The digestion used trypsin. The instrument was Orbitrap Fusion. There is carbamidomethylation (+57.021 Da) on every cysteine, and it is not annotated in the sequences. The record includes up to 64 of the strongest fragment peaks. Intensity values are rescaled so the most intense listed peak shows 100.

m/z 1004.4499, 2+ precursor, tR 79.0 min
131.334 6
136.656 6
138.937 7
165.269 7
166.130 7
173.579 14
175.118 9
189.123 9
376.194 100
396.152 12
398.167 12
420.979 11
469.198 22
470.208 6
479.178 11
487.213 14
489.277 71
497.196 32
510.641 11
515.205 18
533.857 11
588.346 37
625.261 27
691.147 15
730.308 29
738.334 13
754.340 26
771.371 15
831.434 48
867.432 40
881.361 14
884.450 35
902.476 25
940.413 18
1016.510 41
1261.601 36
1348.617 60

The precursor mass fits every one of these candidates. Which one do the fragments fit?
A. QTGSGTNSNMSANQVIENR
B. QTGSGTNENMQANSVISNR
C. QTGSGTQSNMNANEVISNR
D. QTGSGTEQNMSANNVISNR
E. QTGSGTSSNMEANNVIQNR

Pick C, QTGSGTQSNMNANEVISNR. b and y ions matched: 2 for A, 5 for B, 10 for C, 5 for D and 2 for E.

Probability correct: 0.90
Labelled peaks:
ion	m/z
y1 +R	175.118
y3 +SN	376.194
y4 +I	489.277
y5 +V	588.346
y7 +NE	831.434
y8 +A	902.476
y9 +N	1016.510
y11 +NM	1261.601
y12 +S	1348.617
y18^2	940.413
y8-18	884.450
b6-17	515.205
b8-17	730.308